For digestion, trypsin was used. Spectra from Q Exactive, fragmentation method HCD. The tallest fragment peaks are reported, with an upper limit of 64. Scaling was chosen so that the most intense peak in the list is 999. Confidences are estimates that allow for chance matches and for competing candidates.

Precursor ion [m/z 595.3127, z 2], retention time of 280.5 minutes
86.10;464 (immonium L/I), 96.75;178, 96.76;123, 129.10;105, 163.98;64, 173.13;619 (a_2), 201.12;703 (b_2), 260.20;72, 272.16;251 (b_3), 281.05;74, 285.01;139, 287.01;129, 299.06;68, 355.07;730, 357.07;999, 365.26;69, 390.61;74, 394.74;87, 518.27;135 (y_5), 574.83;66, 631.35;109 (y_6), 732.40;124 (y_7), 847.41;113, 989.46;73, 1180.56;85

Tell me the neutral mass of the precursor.
With 1.00728 as the proton mass, (m/z − 1.00728) × 2 = 1188.611 Da.

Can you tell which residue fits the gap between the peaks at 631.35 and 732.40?
The spacing comes out at 101.05. That corresponds to threonine (T), residue mass 101.05.

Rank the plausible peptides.
SLAADTIASNAR
Estimated confidence: 0.99

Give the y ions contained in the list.
y5, y6 and y7.

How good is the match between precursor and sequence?
With a calculated m/z of 595.3122, the error comes to +0.8 ppm.

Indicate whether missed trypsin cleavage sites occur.
No missed sites.

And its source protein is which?
Glucosamine-6-phosphate isomerase (TRIADDRAFT_33724, B3SD61, Trichoplax adhaerens), residues 162 to 173.